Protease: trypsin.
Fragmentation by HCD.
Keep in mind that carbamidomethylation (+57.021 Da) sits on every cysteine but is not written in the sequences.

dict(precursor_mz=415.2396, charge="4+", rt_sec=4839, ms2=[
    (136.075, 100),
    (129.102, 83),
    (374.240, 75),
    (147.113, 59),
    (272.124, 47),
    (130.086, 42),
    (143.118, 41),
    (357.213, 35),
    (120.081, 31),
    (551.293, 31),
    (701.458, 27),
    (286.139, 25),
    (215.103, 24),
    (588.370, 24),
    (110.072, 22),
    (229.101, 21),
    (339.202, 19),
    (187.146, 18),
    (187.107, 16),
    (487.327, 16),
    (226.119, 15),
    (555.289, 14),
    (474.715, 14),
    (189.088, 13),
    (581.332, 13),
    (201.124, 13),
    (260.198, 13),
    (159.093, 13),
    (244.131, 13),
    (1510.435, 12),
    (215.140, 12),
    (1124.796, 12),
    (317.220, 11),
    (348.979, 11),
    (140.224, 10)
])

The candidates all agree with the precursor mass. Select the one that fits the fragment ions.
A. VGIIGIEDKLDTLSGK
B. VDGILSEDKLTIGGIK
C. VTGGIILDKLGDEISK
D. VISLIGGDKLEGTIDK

It is B, VDGILSEDKLTIGGIK. Counting the matched b and y ions gives 1 for A, 9 for B, 2 for C and 1 for D.

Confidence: confident, 99%
Peaks accounted for:
129.10: y(1)-H2O
130.09: y(1)-NH3
147.11: y(1)
187.11: a(2)
187.15: internal-LT-CO
201.12: internal-LS
215.10: b(2)
215.14: internal-LT
244.13: a(3)
260.20: y(2)
272.12: b(3)
286.14: internal-DGI
317.22: y(3)
357.21: y(4)-NH3
374.24: y(4)
487.33: y(5)
588.37: y(6)
701.46: y(7)